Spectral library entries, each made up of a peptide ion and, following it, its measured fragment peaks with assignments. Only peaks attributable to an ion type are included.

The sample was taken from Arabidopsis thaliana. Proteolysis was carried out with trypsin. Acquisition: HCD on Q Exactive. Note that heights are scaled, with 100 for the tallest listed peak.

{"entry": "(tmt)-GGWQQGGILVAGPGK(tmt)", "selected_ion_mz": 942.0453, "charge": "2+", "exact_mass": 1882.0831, "peaks": [[230.170, 74, "whole tag"], [287.191, 11, "b(1)"], [316.219, 6, "a(2)"], [344.214, 15, "b(2)"], [376.277, 28, "y(1)"], [502.295, 20, "a(3)"], [587.371, 100, "y(4)"], [658.404, 69, "y(5)"], [757.475, 30, "y(6)"], [786.406, 37, "b(5)"], [843.428, 14, "b(6)"], [870.558, 31, "y(7)"], [900.455, 32, "b(7)"], [933.052, 16, "prec-H2O 2+"], [933.540, 39, "prec-NH3 2+"], [983.662, 6, "y(8)"], [985.546, 22, "a(8)"], [1013.539, 46, "b(8)"], [1040.671, 9, "y(9)"], [1097.685, 26, "y(10)"], [1126.619, 56, "b(9)"], [1208.696, 7, "y(11)-NH3"], [1225.694, 54, "b(10)"], [1296.725, 28, "b(11)"], [1336.743, 6, "b(12)-NH3"], [1353.770, 19, "b(12)"]]}
Confidence in the match: almost certain

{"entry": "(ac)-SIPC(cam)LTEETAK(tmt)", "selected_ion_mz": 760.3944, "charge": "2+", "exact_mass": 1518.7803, "peaks": [[133.041, 11, "immonium C(cam)"], [225.122, 8, "b(2)-H2O"], [230.170, 77, "whole tag"], [371.174, 33, "internal IPC(cam)"], [376.275, 76, "y(1)"], [447.312, 45, "y(2)"], [472.219, 11, "internal PC(cam)LT"], [548.360, 69, "y(3)"], [630.335, 16, "y(9)-H2O 2+"], [639.333, 18, "y(9) 2+"], [677.402, 60, "y(4)"], [788.432, 12, "y(5)-H2O"], [806.446, 64, "y(5)"], [907.492, 100, "y(6)"], [1002.562, 10, "y(7)-H2O"], [1020.581, 48, "y(7)"], [1180.610, 19, "y(8)"], [1277.655, 22, "y(9)"]]}
Confidence in the match: almost certain

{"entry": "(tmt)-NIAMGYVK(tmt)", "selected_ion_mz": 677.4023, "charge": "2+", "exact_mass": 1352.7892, "peaks": [[136.075, 4, "immonium Y"], [230.170, 95, "whole tag"], [316.218, 17, "a(1)"], [344.213, 100, "b(1)"], [376.275, 65, "y(1)"], [429.302, 45, "a(2)"], [457.296, 66, "b(2)"], [475.344, 34, "y(2)"], [500.339, 7, "a(3)"], [528.334, 83, "b(3)"], [631.381, 7, "a(4)"], [638.408, 19, "y(3)"], [659.375, 40, "b(4)"], [668.393, 11, "prec-H2O 2+"], [668.891, 29, "prec-NH3 2+"], [695.428, 69, "y(4)"], [716.395, 38, "b(5)"], [826.470, 59, "y(5)"], [851.463, 19, "a(6)"], [879.460, 50, "b(6)"], [897.507, 80, "y(6)"], [950.532, 6, "a(7)"], [978.529, 29, "b(7)"], [1010.590, 28, "y(7)"]]}
Confidence in the match: almost certain

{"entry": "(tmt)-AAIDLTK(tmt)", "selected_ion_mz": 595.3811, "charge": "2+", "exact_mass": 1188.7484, "peaks": [[230.170, 100, "whole tag"], [273.212, 20, "a(1)"], [300.153, 4, "internal AID"], [301.207, 38, "b(1)"], [344.251, 11, "a(2)"], [372.244, 44, "b(2)"], [376.275, 45, "y(1)"], [457.333, 9, "a(3)"], [477.321, 24, "y(2)"], [485.328, 27, "b(3)"], [586.377, 8, "prec-H2O 2+"], [586.877, 8, "prec-H2O 2+ iso1"], [590.407, 63, "y(3)"], [600.354, 92, "b(4)"], [705.436, 42, "y(4)"], [713.437, 20, "b(5)"], [818.521, 26, "y(5)"], [889.553, 37, "y(6)"]]}
Confidence in the match: almost certain